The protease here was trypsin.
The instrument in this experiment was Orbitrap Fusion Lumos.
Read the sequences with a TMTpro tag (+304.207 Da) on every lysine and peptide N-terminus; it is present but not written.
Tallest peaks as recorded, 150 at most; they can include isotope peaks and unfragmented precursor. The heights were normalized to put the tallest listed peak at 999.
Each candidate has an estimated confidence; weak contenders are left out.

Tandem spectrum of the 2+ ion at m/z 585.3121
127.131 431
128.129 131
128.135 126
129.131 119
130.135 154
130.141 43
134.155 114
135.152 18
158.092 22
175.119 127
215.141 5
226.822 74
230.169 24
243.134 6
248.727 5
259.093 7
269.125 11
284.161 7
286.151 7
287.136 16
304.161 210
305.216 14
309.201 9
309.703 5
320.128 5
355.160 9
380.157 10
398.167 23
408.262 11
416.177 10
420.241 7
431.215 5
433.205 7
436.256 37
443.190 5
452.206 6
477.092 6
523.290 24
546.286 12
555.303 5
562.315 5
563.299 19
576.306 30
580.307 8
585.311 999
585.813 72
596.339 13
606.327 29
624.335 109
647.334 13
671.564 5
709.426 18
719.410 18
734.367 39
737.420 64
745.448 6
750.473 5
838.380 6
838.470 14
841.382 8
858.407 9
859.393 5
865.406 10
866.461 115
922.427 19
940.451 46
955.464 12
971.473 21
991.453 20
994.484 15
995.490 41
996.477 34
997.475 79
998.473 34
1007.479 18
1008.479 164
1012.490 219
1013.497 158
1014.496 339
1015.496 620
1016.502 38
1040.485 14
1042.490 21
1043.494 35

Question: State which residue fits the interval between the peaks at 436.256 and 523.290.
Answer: Difference 87.034, in line with serine (S) (residue mass 87.032).

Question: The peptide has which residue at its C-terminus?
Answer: Arginine (R)

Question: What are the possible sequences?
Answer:
  MSTIEER (prob. 99%)

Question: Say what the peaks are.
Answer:
mz,ion
585.311,p^2+
127.131,reporter ion
304.161,y2
130.135,reporter ion
128.129,reporter ion
175.119,y1
128.135,reporter ion
129.131,reporter ion
866.461,b5
134.155,reporter ion
624.335,b3
585.813,p^2+ iso1
737.420,b4
130.141,reporter ion
734.367,y6
436.256,b1
576.306,p-H2O^2+
606.327,b3-H2O
523.290,b2
158.092,y1-NH3
135.152,reporter ion
709.426,a4
719.410,b4-H2O
287.136,y2-NH3
838.470,a5
305.216,intact tag
647.334,y5
596.339,a3
546.286,y4
408.262,a1
416.177,y3-NH3
433.205,y3
286.151,y2-H2O
431.215,int(STIE)

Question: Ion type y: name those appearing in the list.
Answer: y1, y2, y3, y4, y5 and y6.